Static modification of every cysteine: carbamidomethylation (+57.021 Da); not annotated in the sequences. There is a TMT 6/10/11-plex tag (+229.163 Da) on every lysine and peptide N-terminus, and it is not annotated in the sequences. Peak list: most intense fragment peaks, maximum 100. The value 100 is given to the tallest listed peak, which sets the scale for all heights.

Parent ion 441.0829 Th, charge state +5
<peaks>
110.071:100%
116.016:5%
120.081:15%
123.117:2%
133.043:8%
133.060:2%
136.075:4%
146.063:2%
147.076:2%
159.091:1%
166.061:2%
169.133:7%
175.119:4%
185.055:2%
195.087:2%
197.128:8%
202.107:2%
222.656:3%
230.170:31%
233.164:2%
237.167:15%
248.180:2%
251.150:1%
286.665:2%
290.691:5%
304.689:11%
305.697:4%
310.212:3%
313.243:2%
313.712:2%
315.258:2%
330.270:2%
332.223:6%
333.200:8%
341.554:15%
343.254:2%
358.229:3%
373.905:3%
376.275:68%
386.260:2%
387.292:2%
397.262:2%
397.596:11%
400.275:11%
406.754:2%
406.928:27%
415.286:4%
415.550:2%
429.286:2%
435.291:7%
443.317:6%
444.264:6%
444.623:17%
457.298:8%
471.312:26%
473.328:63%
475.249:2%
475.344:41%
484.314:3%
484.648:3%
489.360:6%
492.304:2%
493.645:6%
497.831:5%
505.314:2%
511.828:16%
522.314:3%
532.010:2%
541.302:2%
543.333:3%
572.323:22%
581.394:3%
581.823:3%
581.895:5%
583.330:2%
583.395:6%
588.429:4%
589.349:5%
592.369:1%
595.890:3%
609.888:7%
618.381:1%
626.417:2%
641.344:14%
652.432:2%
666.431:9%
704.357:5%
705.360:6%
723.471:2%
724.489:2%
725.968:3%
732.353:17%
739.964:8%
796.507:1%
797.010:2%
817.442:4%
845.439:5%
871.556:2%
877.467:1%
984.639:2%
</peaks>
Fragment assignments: 376.275 y1+ +K, 473.328 y2+ +P, 237.167 y2++, 305.697 y3++ +H, 723.471 y4+ +L, 532.010 y10+++, 343.254 b1+ +I, 400.275 b2+ +G, 471.312 b3+ +A, 304.689 b4++ +H, 333.200 b5++ +G, 511.828 b6++ +K, 341.554 b6+++, 373.905 b7+++ +P, 609.888 b8++ +V, 406.928 b8+++, 666.431 b9++ +I, 444.623 b9+++, 739.964 b10++ +F, 493.645 b10+++, 796.507 b11++ +L, 315.258 a1+, 443.317 a3+, 169.133 internal-PV-CO, 195.087 internal-HG, 197.128 internal-PV, 251.150 internal-LH, 310.212 internal-PVI, 387.292 internal-GK-CO, 415.286 internal-GK, 110.071 imm(H), 120.081 imm(F), 230.170 tag ion, 797.010 b11++ isotope
Peptide call: IGAHGKPVIFLHPK - 99%
Mods: only the fixed ones
Formula: C97[13C]12H176N23[15N]3O21
Calculated mass: 2200.3817 Da
Precursor error: -1.6 ppm
Backbone bonds with an ion: 13 of 13
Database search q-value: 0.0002
Organism: Mus musculus
Observed mass: 2200.378 Da
Order taken from the database: none
Likely interfering peptide: GLGDCLVK/3 at m/z 440.60, with 457.298 b3+, 475.344 y2+, 572.323 b4+, 588.429 y3+, 732.353 b5+, 845.439 b6+

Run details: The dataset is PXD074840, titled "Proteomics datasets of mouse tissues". Source species: Mus musculus. Tissue-resolved proteome and N-glycoproteome atlas of adult male and female C57BL/6N mice across many tissues. Each tissue was analysed as a TMT 11-plex set of five males and five females plus a pooled reference. Sample conditions: strain: C57BL/6N; sex: male and female mixed in TMT set. Proteins were proteolysed with trypsin. Instrument and fragmentation method: Orbitrap Exploris 240, HCD.